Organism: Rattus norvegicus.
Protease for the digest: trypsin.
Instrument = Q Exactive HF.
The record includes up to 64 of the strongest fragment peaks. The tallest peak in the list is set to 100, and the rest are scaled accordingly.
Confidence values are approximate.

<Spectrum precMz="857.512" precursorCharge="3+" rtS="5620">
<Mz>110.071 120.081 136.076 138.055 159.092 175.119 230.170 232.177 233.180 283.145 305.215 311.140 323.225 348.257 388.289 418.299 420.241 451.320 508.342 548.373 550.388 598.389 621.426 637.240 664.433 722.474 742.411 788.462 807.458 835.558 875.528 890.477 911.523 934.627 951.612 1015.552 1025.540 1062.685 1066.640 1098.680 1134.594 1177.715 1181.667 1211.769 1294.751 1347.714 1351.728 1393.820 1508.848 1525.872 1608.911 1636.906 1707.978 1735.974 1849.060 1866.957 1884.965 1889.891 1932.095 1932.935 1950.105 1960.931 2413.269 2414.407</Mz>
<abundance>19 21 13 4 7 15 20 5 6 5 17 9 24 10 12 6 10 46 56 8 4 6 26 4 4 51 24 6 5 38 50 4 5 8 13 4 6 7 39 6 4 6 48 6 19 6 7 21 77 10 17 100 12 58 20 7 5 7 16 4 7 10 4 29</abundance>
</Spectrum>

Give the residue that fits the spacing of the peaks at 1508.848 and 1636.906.
Taking the difference yields 128.058, in agreement with glutamine (Q), residue mass 128.059.

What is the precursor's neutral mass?
With 1.00728 as the proton mass, (m/z − 1.00728) × 3 = 2569.514 Da.

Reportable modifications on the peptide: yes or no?
Yes, list a TMTpro tag on the N-terminus, a TMTpro tag on K2, deamidation on N4 and a TMTpro tag on K15.

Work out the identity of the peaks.
| m/z | ion |
|---|---|
| 451.320 | y1 +K[+304.2071] |
| 508.342 | y2 +G |
| 621.426 | y3 +I |
| 722.474 | y4 +T |
| 835.558 | y5 +I |
| 934.627 | y6 +V |
| 1062.685 | y7 +Q |
| 1177.715 | y8 +D |
| 420.241 | b1 +[+304.2071]-D |
| 951.612 | b3 +K[+304.2071]V |
| 1066.640 | b4 +N[+0.9840] |
| 1181.667 | b5 +D |
| 1294.751 | b6 +I |
| 1393.820 | b7 +V |
| 1508.848 | b8 +D |
| 1636.906 | b9 +Q |
| 1735.974 | b10 +V |
| 1849.060 | b11 +I |
| 1950.105 | b12 +T |
| 1932.095 | b12-18 |
| 1608.911 | a9 |
| 1707.978 | a10 |
| 305.215 | cleaved tag |

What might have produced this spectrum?
[+304.2071]-DK[+304.2071]VN[+0.9840]DIVDQVITIGK[+304.2071]
Estimated probability: 99%

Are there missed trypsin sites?
n = 1; after K2.

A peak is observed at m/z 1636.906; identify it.
The signal at m/z 1636.906 corresponds to b9, namely the first 9 residues (DKVNDIVDQ), charge 1+.

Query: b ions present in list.
b1, b3, b4, b5, b6, b7, b8, b9, b10, b11 and b12.